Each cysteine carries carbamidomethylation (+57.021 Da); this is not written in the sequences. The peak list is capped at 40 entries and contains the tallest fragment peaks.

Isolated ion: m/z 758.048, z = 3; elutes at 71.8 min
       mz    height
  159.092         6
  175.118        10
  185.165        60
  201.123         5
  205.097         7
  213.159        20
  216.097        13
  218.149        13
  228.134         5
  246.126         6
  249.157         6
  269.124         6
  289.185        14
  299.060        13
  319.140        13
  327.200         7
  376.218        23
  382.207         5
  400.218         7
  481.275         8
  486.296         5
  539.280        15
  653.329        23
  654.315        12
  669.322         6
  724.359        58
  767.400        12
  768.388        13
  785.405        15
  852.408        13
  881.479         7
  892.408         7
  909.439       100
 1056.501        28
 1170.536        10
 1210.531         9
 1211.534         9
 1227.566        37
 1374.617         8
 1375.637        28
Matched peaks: 218.15 y2 +AK | 289.19 y3 +A | 376.22 y4 +S | 539.28 y5 +Y | 653.33 y6 +N | 724.36 y7 +A | 852.41 y8 +Q | 909.44 y9 +G | 1056.50 y10 +F | 1170.54 y11 +N | 1227.57 y12 +G | 1374.62 y13 +F | 213.16 b2 +VI | 327.20 b3 +N | 785.41 b9 | 201.12 y2-NH3 | 892.41 y9-NH3 | 1210.53 y12-NH3 | 481.28 b5-H2O | 767.40 b9-H2O | 768.39 b9-NH3 | 881.48 b10-NH3 | 185.17 a2 | 205.10 internal FG | 216.10 internal NT | 228.13 internal IN | 319.14 internal FGN | 400.22 internal INTA | 1211.53 y12-NH3 iso1
Assignment: VINTASAAGLFGNFGQANYSAAK (99%)
Modifications: none | Elemental formula: C101H154N28O32 | Monoisotopic mass: 2271.1284 Da | Source protein: Peroxisomal hydratase-dehydrogenase-epimerase (SMACR_09269, A0A8S8ZHD1) | Location: 146-168 | Neutral mass: 2271.122 Da

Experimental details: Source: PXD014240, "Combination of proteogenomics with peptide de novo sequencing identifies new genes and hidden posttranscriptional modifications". The sample material stems from Sordaria macrospora. Recorded for this sample: strain: R19027 (wild type); genotype: wild type; genome: PRJNA391581; material: mycelium; time: 7 days; medium: BMM liquid medium; method: trypsin digestion, pH 8. Proteolysis was carried out with trypsin.